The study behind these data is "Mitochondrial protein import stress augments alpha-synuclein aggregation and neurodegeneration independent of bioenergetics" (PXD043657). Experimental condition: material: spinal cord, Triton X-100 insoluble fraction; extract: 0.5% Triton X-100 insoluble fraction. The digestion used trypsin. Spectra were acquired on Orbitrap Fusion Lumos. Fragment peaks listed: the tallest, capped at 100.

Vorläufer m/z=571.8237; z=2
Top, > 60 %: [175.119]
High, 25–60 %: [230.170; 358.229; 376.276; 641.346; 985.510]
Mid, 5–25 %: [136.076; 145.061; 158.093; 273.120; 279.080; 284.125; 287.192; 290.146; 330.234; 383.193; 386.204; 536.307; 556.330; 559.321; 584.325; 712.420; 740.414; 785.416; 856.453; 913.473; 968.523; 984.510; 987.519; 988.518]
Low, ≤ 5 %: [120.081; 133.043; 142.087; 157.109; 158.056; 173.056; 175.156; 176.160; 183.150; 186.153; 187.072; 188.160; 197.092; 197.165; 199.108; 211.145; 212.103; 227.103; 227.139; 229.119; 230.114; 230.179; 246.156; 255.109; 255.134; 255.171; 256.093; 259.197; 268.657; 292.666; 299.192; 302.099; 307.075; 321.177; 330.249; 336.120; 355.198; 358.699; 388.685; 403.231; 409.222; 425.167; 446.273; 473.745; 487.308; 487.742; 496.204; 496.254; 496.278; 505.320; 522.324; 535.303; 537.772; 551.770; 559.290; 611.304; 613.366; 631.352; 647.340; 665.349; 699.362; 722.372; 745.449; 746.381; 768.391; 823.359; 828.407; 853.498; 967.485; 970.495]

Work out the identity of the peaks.
175.119 = y1 +R, 290.146 = y2 +D, 403.231 = y3 +I, 559.321 = y5 +GV, 785.416 = y7 +PE, 856.453 = y8 +A, 287.192 = b1 +(tmt)-G, 358.229 = b2 +A, 584.325 = b4 +PE, 641.346 = b5 +G, 740.414 = b6 +V, 853.498 = b7 +I, 968.523 = b8 +D, 157.109 = y1-H2O, 158.093 = y1-NH3, 273.120 = y2-NH3, 386.204 = y3-NH3, 768.391 = y7-NH3, 259.197 = a1, 330.234 = a2, 556.330 = a4, 712.420 = a6, 187.072 = int(EG), 199.108 = int(PE-CO), 227.103 = int(PE), 229.119 = int(ID), 284.125 = int(PEG), 383.193 = int(PEGV), 496.278 = int(PEGVI), 611.304 = int(PEGVID), 230.170 = cleaved tag

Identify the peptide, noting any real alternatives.
(tmt)-GAPEGVIDR
How sure: high
Alternatives: none in contention

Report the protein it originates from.
Sarcoplasmic/endoplasmic reticulum calcium ATPase 1 (Atp2a1, Q8R429), residues 516 to 524; the same sequence is also encoded elsewhere (other genes: 1).

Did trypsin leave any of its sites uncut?
There are none.

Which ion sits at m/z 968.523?
m/z 968.523 is labelled b8, which refers to the first 8 residues (GAPEGVID), charge 1+.